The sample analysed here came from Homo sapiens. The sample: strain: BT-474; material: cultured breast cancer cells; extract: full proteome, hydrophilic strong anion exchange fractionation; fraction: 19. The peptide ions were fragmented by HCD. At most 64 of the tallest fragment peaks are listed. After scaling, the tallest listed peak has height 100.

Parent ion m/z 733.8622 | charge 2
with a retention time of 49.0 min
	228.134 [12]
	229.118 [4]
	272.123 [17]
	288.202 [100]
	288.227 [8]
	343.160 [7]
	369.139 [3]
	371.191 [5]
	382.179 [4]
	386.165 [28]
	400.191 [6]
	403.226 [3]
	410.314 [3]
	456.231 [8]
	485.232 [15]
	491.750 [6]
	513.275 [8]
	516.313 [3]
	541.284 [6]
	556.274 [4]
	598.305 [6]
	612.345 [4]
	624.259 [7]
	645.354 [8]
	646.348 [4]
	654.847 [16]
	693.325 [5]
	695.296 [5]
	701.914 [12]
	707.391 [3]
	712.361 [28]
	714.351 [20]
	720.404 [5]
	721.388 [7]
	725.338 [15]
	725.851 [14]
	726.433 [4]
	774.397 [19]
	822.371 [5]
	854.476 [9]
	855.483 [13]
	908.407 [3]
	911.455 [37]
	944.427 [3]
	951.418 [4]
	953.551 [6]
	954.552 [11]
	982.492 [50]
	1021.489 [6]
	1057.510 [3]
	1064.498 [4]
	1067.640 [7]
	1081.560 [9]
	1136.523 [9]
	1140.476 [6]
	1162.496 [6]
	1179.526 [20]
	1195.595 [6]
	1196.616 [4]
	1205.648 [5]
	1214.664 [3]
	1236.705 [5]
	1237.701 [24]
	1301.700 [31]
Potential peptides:
#1 (carb)-DLNVAHEEIDLR (prob. 99%)
Modified residues: carbamylation on the N-terminus
Calculated mass: 1465.7161 Da
Mass error: -4.3 ppm
Share of listed intensity explained: 56%
Cleavages seen: 10 of 11
Protein match: DNA repair nuclease/redox regulator APEX1 (APEX1, P27695)
Organism: Homo sapiens
Observed mass: 1465.710 Da
What each peak is:
mz,ion
288.20,y2 +LR
403.23,y3 +D
516.31,y4 +I
645.35,y5 +E
774.40,y6 +E
911.46,y7 +H
456.23,y7++
982.49,y8 +A
491.75,y8++
1081.56,y9 +V
541.28,y9++
1195.60,y10 +N
598.31,y10++
654.85,y11++ +L
272.12,b2 +(carb)-DL
386.17,b3 +N
485.23,b4 +V
556.27,b5 +A
693.33,b6 +H
822.37,b7 +E
951.42,b8 +E
1064.50,b9 +I
1179.53,b10 +D
369.14,b3-NH3
1162.50,b10-NH3
228.13,internal LN
229.12,internal ID